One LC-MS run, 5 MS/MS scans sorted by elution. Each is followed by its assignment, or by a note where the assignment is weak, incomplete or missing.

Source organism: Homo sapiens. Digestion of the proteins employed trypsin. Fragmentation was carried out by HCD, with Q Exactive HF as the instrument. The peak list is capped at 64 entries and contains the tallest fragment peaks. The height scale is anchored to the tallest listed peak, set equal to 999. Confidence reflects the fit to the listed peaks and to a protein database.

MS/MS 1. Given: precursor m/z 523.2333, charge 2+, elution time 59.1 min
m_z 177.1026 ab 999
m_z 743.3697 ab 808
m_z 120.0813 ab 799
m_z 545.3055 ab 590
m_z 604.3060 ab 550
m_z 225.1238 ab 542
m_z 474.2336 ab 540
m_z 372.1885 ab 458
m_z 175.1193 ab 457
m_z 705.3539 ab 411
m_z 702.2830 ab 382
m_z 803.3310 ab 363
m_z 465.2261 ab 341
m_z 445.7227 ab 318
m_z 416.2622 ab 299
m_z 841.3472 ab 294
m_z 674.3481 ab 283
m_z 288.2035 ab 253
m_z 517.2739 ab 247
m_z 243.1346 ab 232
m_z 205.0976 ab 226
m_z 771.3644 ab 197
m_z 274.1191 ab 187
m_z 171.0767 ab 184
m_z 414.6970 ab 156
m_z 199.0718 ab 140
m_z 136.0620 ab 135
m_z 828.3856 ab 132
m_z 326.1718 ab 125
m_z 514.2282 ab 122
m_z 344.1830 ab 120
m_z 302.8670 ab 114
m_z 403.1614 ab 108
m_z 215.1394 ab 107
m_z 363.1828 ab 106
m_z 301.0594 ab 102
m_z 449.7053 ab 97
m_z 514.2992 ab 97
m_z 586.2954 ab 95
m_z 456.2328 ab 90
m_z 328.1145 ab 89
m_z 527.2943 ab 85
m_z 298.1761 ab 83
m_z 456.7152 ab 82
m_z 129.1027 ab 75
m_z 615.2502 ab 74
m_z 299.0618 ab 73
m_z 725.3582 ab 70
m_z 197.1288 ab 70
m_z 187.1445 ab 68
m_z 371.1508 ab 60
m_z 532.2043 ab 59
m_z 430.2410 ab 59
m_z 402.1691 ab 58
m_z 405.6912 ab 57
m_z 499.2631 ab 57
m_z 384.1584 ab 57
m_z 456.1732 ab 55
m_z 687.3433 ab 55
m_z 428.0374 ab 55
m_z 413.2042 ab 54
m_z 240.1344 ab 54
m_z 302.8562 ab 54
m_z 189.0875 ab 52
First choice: [+42.0106]-SLTSSS[+79.9663]SVR (moderate, 65%) / [+42.0106]-SLTSSSS[+79.9663]VR (very weak, 25%) / [+42.0106]-SLTSS[+79.9663]SSVR (very weak, 10%)
The fragments leave the site open.
From protein: CDGSH iron-sulfur domain-containing protein 1 (CISD1, Q9NZ45) | Protein positions: 2-10 | Measured neutral mass: 1044.452 Da
Annotated peaks (first sequence):
m_z 177.1026 ab 999 ann none
m_z 743.3697 ab 808 ann none
m_z 120.0813 ab 799 ann none
m_z 545.3055 ab 590 ann none
m_z 604.3060 ab 550 ann y6-H3PO4
m_z 225.1238 ab 542 ann b2-H2O
m_z 474.2336 ab 540 ann none
m_z 372.1885 ab 458 ann none
m_z 175.1193 ab 457 ann y1
m_z 705.3539 ab 411 ann y7-H3PO4
m_z 702.2830 ab 382 ann y6
m_z 803.3310 ab 363 ann y7
m_z 465.2261 ab 341 ann none
m_z 445.7227 ab 318 ann none
m_z 416.2622 ab 299 ann none
m_z 841.3472 ab 294 ann none
m_z 674.3481 ab 283 ann none
m_z 288.2035 ab 253 ann none
m_z 517.2739 ab 247 ann y5-H3PO4
m_z 243.1346 ab 232 ann b2
m_z 205.0976 ab 226 ann none
m_z 771.3644 ab 197 ann none
m_z 274.1191 ab 187 ann none
m_z 171.0767 ab 184 ann none
m_z 414.6970 ab 156 ann none
m_z 199.0718 ab 140 ann none
m_z 136.0620 ab 135 ann none
m_z 828.3856 ab 132 ann none
m_z 326.1718 ab 125 ann b3-H2O
m_z 514.2282 ab 122 ann p-H2O++
m_z 344.1830 ab 120 ann b3
m_z 302.8670 ab 114 ann none
m_z 403.1614 ab 108 ann none
m_z 215.1394 ab 107 ann a2
m_z 363.1828 ab 106 ann none
m_z 301.0594 ab 102 ann none
m_z 449.7053 ab 97 ann y8-H2O++
m_z 514.2992 ab 97 ann none
m_z 586.2954 ab 95 ann none
m_z 456.2328 ab 90 ann none
m_z 328.1145 ab 89 ann none
m_z 527.2943 ab 85 ann none
m_z 298.1761 ab 83 ann none
m_z 456.7152 ab 82 ann none
m_z 129.1027 ab 75 ann none
m_z 615.2502 ab 74 ann y5
m_z 299.0618 ab 73 ann none
m_z 725.3582 ab 70 ann none
m_z 197.1288 ab 70 ann none
m_z 187.1445 ab 68 ann none
m_z 371.1508 ab 60 ann none
m_z 532.2043 ab 59 ann none
m_z 430.2410 ab 59 ann y4-H3PO4
m_z 402.1691 ab 58 ann y7++
m_z 405.6912 ab 57 ann none
m_z 499.2631 ab 57 ann none
m_z 384.1584 ab 57 ann none
m_z 456.1732 ab 55 ann none
m_z 687.3433 ab 55 ann none
m_z 428.0374 ab 55 ann none
m_z 413.2042 ab 54 ann b4-H2O
m_z 240.1344 ab 54 ann none
m_z 302.8562 ab 54 ann none
m_z 189.0875 ab 52 ann none

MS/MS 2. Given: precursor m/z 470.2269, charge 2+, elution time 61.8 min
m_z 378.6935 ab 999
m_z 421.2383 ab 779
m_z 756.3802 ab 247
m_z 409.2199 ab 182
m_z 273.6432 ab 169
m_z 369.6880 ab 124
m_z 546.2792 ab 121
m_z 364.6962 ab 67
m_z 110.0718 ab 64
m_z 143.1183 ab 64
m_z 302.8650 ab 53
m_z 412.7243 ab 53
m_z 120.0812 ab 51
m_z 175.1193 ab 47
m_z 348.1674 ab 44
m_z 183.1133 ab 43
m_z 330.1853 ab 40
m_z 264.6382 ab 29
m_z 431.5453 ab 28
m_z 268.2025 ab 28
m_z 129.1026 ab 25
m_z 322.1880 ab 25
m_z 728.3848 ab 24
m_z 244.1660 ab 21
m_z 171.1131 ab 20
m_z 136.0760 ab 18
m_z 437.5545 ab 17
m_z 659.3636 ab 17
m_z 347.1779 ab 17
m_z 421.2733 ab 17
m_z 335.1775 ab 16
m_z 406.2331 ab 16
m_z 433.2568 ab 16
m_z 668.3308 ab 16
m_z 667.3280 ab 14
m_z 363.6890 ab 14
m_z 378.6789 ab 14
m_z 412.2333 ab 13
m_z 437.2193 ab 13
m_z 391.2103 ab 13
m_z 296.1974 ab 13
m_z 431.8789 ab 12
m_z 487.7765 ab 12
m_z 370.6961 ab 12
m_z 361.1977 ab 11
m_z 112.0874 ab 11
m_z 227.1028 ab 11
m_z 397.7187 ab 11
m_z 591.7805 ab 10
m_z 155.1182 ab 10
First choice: LS[+79.9663]LHSFR (very strong, 99%)
Mods: phosphorylation on S2 | Monoisotopic mass: 938.4375 Da | From protein: Uncharacterized protein C10orf105 (C10orf105, Q8TEF2) | Protein positions: 98-104 | Measured neutral mass: 938.439 Da
Annotated peaks:
m_z 378.6935 ab 999 ann none
m_z 421.2383 ab 779 ann p-H3PO4++
m_z 756.3802 ab 247 ann none
m_z 409.2199 ab 182 ann y3
m_z 273.6432 ab 169 ann y4++
m_z 369.6880 ab 124 ann none
m_z 546.2792 ab 121 ann y4
m_z 364.6962 ab 67 ann y6-H3PO4++
m_z 110.0718 ab 64 ann immonium H
m_z 143.1183 ab 64 ann none
m_z 302.8650 ab 53 ann none
m_z 412.7243 ab 53 ann none
m_z 120.0812 ab 51 ann immonium F
m_z 175.1193 ab 47 ann y1
m_z 348.1674 ab 44 ann none
m_z 183.1133 ab 43 ann b2-H3PO4
m_z 330.1853 ab 40 ann y5++
m_z 264.6382 ab 29 ann y4-H2O++
m_z 431.5453 ab 28 ann none
m_z 268.2025 ab 28 ann none
m_z 129.1026 ab 25 ann none
m_z 322.1880 ab 25 ann y2
m_z 728.3848 ab 24 ann y6-H3PO4
m_z 244.1660 ab 21 ann none
m_z 171.1131 ab 20 ann none
m_z 136.0760 ab 18 ann none
m_z 437.5545 ab 17 ann none
m_z 659.3636 ab 17 ann y5
m_z 347.1779 ab 17 ann none
m_z 421.2733 ab 17 ann none
m_z 335.1775 ab 16 ann none
m_z 406.2331 ab 16 ann none
m_z 433.2568 ab 16 ann b4-H3PO4
m_z 668.3308 ab 16 ann none
m_z 667.3280 ab 14 ann none
m_z 363.6890 ab 14 ann none
m_z 378.6789 ab 14 ann none
m_z 412.2333 ab 13 ann none
m_z 437.2193 ab 13 ann none
m_z 391.2103 ab 13 ann y3-H2O
m_z 296.1974 ab 13 ann b3-H3PO4
m_z 431.8789 ab 12 ann none
m_z 487.7765 ab 12 ann none
m_z 370.6961 ab 12 ann none
m_z 361.1977 ab 11 ann none
m_z 112.0874 ab 11 ann immonium R-NH3
m_z 227.1028 ab 11 ann none
m_z 397.7187 ab 11 ann none
m_z 591.7805 ab 10 ann none
m_z 155.1182 ab 10 ann none

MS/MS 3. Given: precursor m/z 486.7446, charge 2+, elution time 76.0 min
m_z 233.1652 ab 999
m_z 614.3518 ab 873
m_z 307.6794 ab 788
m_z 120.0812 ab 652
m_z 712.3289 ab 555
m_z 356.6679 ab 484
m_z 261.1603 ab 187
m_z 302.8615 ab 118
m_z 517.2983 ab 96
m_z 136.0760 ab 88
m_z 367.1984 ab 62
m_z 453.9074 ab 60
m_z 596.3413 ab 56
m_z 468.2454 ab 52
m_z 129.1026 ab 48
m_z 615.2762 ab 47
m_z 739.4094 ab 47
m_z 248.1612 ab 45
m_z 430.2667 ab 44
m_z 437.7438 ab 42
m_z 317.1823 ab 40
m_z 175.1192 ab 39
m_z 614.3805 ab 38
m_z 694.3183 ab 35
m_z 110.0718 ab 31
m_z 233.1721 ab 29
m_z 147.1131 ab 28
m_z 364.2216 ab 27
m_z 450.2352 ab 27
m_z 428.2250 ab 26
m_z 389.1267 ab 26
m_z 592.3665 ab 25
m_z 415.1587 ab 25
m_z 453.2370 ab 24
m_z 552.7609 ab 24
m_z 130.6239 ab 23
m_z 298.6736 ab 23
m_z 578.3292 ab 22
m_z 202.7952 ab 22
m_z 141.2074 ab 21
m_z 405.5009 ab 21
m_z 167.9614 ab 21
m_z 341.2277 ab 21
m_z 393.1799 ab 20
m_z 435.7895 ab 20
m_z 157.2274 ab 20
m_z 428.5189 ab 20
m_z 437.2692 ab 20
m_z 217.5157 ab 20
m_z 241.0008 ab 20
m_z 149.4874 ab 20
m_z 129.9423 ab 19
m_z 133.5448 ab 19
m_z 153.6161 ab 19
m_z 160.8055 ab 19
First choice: FLPSIS[+79.9663]TK (strong, 95%)
Mods: phosphorylation on S6 | Monoisotopic mass: 971.4729 Da | From protein: Proenkephalin-B (PDYN, P01213) | Protein positions: 111-118 | Measured neutral mass: 971.475 Da
Annotated peaks:
m_z 233.1652 ab 999 ann a2
m_z 614.3518 ab 873 ann y6-H3PO4
m_z 307.6794 ab 788 ann y6-H3PO4++
m_z 120.0812 ab 652 ann immonium F
m_z 712.3289 ab 555 ann y6
m_z 356.6679 ab 484 ann y6++
m_z 261.1603 ab 187 ann b2
m_z 302.8615 ab 118 ann none
m_z 517.2983 ab 96 ann y5-H3PO4
m_z 136.0760 ab 88 ann none
m_z 367.1984 ab 62 ann none
m_z 453.9074 ab 60 ann none
m_z 596.3413 ab 56 ann none
m_z 468.2454 ab 52 ann none
m_z 129.1026 ab 48 ann y1-H2O
m_z 615.2762 ab 47 ann y5
m_z 739.4094 ab 47 ann none
m_z 248.1612 ab 45 ann y2
m_z 430.2667 ab 44 ann y4-H3PO4
m_z 437.7438 ab 42 ann none
m_z 317.1823 ab 40 ann y3-H3PO4
m_z 175.1192 ab 39 ann none
m_z 614.3805 ab 38 ann none
m_z 694.3183 ab 35 ann y6-H2O
m_z 110.0718 ab 31 ann none
m_z 233.1721 ab 29 ann none
m_z 147.1131 ab 28 ann y1
m_z 364.2216 ab 27 ann y7-H3PO4++
m_z 450.2352 ab 27 ann none
m_z 428.2250 ab 26 ann none
m_z 389.1267 ab 26 ann none
m_z 592.3665 ab 25 ann none
m_z 415.1587 ab 25 ann y3
m_z 453.2370 ab 24 ann none
m_z 552.7609 ab 24 ann none
m_z 130.6239 ab 23 ann none
m_z 298.6736 ab 23 ann none
m_z 578.3292 ab 22 ann none
m_z 202.7952 ab 22 ann none
m_z 141.2074 ab 21 ann none
m_z 405.5009 ab 21 ann none
m_z 167.9614 ab 21 ann none
m_z 341.2277 ab 21 ann none
m_z 393.1799 ab 20 ann none
m_z 435.7895 ab 20 ann none
m_z 157.2274 ab 20 ann none
m_z 428.5189 ab 20 ann none
m_z 437.2692 ab 20 ann none
m_z 217.5157 ab 20 ann none
m_z 241.0008 ab 20 ann none
m_z 149.4874 ab 20 ann none
m_z 129.9423 ab 19 ann none
m_z 133.5448 ab 19 ann none
m_z 153.6161 ab 19 ann none
m_z 160.8055 ab 19 ann none

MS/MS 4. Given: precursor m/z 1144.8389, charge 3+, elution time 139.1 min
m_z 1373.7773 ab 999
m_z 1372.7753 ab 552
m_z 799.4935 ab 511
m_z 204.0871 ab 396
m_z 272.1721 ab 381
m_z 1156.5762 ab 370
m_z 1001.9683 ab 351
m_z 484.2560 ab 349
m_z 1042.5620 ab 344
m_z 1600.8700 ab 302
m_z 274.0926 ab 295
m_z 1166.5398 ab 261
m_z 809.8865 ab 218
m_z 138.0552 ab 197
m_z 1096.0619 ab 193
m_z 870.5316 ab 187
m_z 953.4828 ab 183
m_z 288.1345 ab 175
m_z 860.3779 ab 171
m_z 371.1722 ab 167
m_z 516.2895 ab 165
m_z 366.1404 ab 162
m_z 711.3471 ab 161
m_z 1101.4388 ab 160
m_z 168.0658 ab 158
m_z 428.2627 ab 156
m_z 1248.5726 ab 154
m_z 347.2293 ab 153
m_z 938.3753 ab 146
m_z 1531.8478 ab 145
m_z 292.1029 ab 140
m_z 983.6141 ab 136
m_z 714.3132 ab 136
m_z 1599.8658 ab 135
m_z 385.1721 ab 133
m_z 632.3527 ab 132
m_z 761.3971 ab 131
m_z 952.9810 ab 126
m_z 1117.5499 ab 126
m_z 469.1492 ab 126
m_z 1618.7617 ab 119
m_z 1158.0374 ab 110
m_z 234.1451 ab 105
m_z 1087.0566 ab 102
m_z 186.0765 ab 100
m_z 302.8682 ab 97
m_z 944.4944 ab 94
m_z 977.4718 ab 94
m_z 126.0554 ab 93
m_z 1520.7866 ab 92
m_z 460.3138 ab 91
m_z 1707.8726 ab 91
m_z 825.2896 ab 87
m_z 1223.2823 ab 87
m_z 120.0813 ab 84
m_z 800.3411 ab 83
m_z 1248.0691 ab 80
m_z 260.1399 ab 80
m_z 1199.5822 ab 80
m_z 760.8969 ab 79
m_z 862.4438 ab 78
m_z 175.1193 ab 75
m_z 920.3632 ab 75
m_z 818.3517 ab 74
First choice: SDSYQEDIYPMTPGTEPALT[+79.9663]PDEWLGGINR (strong, 90%)
Mods: phosphorylation on T20 | Monoisotopic mass: 3431.4905 Da | From protein: Coronin-2B (CORO2B, Q9UQ03) | Protein positions: 361-390 | Measured neutral mass: 3431.495 Da
Annotated peaks:
m_z 1373.7773 ab 999 ann none
m_z 1372.7753 ab 552 ann none
m_z 799.4935 ab 511 ann none
m_z 204.0871 ab 396 ann none
m_z 272.1721 ab 381 ann none
m_z 1156.5762 ab 370 ann y10
m_z 1001.9683 ab 351 ann y18++
m_z 484.2560 ab 349 ann none
m_z 1042.5620 ab 344 ann none
m_z 1600.8700 ab 302 ann none
m_z 274.0926 ab 295 ann none
m_z 1166.5398 ab 261 ann y21++
m_z 809.8865 ab 218 ann y14++
m_z 138.0552 ab 197 ann none
m_z 1096.0619 ab 193 ann none
m_z 870.5316 ab 187 ann none
m_z 953.4828 ab 183 ann y18-H3PO4++ isotope
m_z 288.1345 ab 175 ann none
m_z 860.3779 ab 171 ann none
m_z 371.1722 ab 167 ann none
m_z 516.2895 ab 165 ann y5
m_z 366.1404 ab 162 ann int(ALT[+79.9663])
m_z 711.3471 ab 161 ann none
m_z 1101.4388 ab 160 ann b9
m_z 168.0658 ab 158 ann none
m_z 428.2627 ab 156 ann none
m_z 1248.5726 ab 154 ann y22++ isotope
m_z 347.2293 ab 153 ann none
m_z 938.3753 ab 146 ann b8
m_z 1531.8478 ab 145 ann none
m_z 292.1029 ab 140 ann none
m_z 983.6141 ab 136 ann none
m_z 714.3132 ab 136 ann none
m_z 1599.8658 ab 135 ann none
m_z 385.1721 ab 133 ann int(PGTE)
m_z 632.3527 ab 132 ann none
m_z 761.3971 ab 131 ann y14-H3PO4++ isotope
m_z 952.9810 ab 126 ann y18-H3PO4++
m_z 1117.5499 ab 126 ann y21-H3PO4++
m_z 469.1492 ab 126 ann none
m_z 1618.7617 ab 119 ann y14
m_z 1158.0374 ab 110 ann none
m_z 234.1451 ab 105 ann none
m_z 1087.0566 ab 102 ann none
m_z 186.0765 ab 100 ann none
m_z 302.8682 ab 97 ann none
m_z 944.4944 ab 94 ann y8
m_z 977.4718 ab 94 ann none
m_z 126.0554 ab 93 ann none
m_z 1520.7866 ab 92 ann y14-H3PO4
m_z 460.3138 ab 91 ann none
m_z 1707.8726 ab 91 ann none
m_z 825.2896 ab 87 ann b7
m_z 1223.2823 ab 87 ann none
m_z 120.0813 ab 84 ann none
m_z 800.3411 ab 83 ann none
m_z 1248.0691 ab 80 ann y22++
m_z 260.1399 ab 80 ann none
m_z 1199.5822 ab 80 ann none
m_z 760.8969 ab 79 ann y14-H3PO4++
m_z 862.4438 ab 78 ann none
m_z 175.1193 ab 75 ann y1
m_z 920.3632 ab 75 ann b8-H2O
m_z 818.3517 ab 74 ann none

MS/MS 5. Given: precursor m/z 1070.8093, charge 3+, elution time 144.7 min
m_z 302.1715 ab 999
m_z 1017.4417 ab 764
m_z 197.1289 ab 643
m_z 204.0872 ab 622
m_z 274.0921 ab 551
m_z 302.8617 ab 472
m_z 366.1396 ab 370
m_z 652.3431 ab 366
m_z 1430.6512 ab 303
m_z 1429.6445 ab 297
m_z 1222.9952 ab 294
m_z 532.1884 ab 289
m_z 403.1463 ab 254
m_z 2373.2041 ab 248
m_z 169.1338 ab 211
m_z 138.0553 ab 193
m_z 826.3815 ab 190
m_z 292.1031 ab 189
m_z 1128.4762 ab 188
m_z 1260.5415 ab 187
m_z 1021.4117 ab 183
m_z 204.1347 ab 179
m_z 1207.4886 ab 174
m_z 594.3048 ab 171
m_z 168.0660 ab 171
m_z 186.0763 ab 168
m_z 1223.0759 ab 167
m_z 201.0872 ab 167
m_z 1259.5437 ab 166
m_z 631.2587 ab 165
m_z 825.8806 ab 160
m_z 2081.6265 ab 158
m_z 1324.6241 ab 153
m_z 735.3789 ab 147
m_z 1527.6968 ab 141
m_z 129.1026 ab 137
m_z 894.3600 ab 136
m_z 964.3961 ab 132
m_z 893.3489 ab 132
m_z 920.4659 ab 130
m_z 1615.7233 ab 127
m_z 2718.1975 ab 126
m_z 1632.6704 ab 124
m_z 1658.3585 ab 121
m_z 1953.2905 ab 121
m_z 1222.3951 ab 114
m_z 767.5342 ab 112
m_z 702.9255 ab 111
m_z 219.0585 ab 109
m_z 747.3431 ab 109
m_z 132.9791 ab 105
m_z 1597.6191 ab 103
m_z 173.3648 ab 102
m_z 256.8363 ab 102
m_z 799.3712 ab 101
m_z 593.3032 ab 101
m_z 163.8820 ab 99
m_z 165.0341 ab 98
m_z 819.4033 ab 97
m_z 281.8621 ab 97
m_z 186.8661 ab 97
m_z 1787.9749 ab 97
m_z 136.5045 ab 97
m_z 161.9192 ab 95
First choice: SDAEEVDFAGWLC[+57.0215]STIGLNQPST[+79.9663]PTHAAGV (strong, 85%)
Mods: carbamidomethylation on C13 and phosphorylation on T23 | Monoisotopic mass: 3209.4013 Da | From protein: Dual specificity mitogen-activated protein kinase kinase 1 (MAP2K1, Q02750) | Protein positions: 364-393 | Measured neutral mass: 3209.406 Da
Annotated peaks:
m_z 302.1715 ab 999 ann int(STI)
m_z 1017.4417 ab 764 ann y10
m_z 197.1289 ab 643 ann none
m_z 204.0872 ab 622 ann none
m_z 274.0921 ab 551 ann none
m_z 302.8617 ab 472 ann none
m_z 366.1396 ab 370 ann none
m_z 652.3431 ab 366 ann y7
m_z 1430.6512 ab 303 ann y14 isotope
m_z 1429.6445 ab 297 ann y14
m_z 1222.9952 ab 294 ann none
m_z 532.1884 ab 289 ann b5
m_z 403.1463 ab 254 ann b4
m_z 2373.2041 ab 248 ann none
m_z 169.1338 ab 211 ann none
m_z 138.0553 ab 193 ann none
m_z 826.3815 ab 190 ann none
m_z 292.1031 ab 189 ann none
m_z 1128.4762 ab 188 ann y11-NH3
m_z 1260.5415 ab 187 ann y12 isotope
m_z 1021.4117 ab 183 ann b10
m_z 204.1347 ab 179 ann none
m_z 1207.4886 ab 174 ann b11
m_z 594.3048 ab 171 ann none
m_z 168.0660 ab 171 ann none
m_z 186.0763 ab 168 ann none
m_z 1223.0759 ab 167 ann none
m_z 201.0872 ab 167 ann none
m_z 1259.5437 ab 166 ann y12
m_z 631.2587 ab 165 ann b6
m_z 825.8806 ab 160 ann none
m_z 2081.6265 ab 158 ann none
m_z 1324.6241 ab 153 ann none
m_z 735.3789 ab 147 ann y8-H3PO4
m_z 1527.6968 ab 141 ann none
m_z 129.1026 ab 137 ann none
m_z 894.3600 ab 136 ann b8 isotope
m_z 964.3961 ab 132 ann b9
m_z 893.3489 ab 132 ann b8
m_z 920.4659 ab 130 ann none
m_z 1615.7233 ab 127 ann none
m_z 2718.1975 ab 126 ann none
m_z 1632.6704 ab 124 ann none
m_z 1658.3585 ab 121 ann none
m_z 1953.2905 ab 121 ann none
m_z 1222.3951 ab 114 ann none
m_z 767.5342 ab 112 ann none
m_z 702.9255 ab 111 ann none
m_z 219.0585 ab 109 ann none
m_z 747.3431 ab 109 ann none
m_z 132.9791 ab 105 ann none
m_z 1597.6191 ab 103 ann none
m_z 173.3648 ab 102 ann none
m_z 256.8363 ab 102 ann none
m_z 799.3712 ab 101 ann none
m_z 593.3032 ab 101 ann none
m_z 163.8820 ab 99 ann none
m_z 165.0341 ab 98 ann none
m_z 819.4033 ab 97 ann none
m_z 281.8621 ab 97 ann none
m_z 186.8661 ab 97 ann none
m_z 1787.9749 ab 97 ann none
m_z 136.5045 ab 97 ann none
m_z 161.9192 ab 95 ann none